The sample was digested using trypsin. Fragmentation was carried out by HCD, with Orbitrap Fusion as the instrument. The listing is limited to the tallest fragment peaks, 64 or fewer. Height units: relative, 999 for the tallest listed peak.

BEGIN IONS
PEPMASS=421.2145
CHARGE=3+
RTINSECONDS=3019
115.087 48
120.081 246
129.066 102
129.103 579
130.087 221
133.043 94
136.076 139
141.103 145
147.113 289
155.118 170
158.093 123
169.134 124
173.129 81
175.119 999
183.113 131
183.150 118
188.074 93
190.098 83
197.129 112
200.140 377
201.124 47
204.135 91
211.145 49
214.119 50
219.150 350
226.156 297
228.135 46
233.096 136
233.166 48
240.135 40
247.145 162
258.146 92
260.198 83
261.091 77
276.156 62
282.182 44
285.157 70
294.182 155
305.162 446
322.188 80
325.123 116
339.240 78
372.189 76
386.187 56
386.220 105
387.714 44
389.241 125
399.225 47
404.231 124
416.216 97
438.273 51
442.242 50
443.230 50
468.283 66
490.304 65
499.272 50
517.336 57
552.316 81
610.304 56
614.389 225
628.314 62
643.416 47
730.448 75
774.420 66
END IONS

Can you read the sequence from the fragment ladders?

From precursor m/z 421.2145 and charge 3+, the neutral mass comes to 1260.622 Da.

y ladder (C-terminus first), start = water + proton (19.018):
y1 147.113: +128.095 = K
y2 276.156: +129.043 = E
y3 389.241: +113.085 = L/I
y4 517.336: +128.095 = K
y5 614.389: +97.053 = P
y6 774.420: +160.031 = C(+57.02)
Step from the final y ion to the whole peptide (MH+): 487.21 = a gap, not read here

Putting the steps together: (487.21 Da)C[Carbamidomethyl]PKLEK. This is not a full sequence. Any L could be I.

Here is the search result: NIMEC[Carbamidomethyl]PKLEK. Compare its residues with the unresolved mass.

487.21: NIME, 487.210 by calculation
Whole peptide: calculated 1260.621 Da, measured 1260.622.

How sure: 0.99
Assignments: 129.103 y1-H2O, 200.140 a2, 147.113 y1, 614.389 y5, 130.087 y1-NH3, 389.241 y3, 133.043 imm C(cam), 258.146 y2-H2O, 774.420 y6, 276.156 y2, 517.336 y4, 443.230 y7-H2O++, 228.135 b2, 387.714 y6++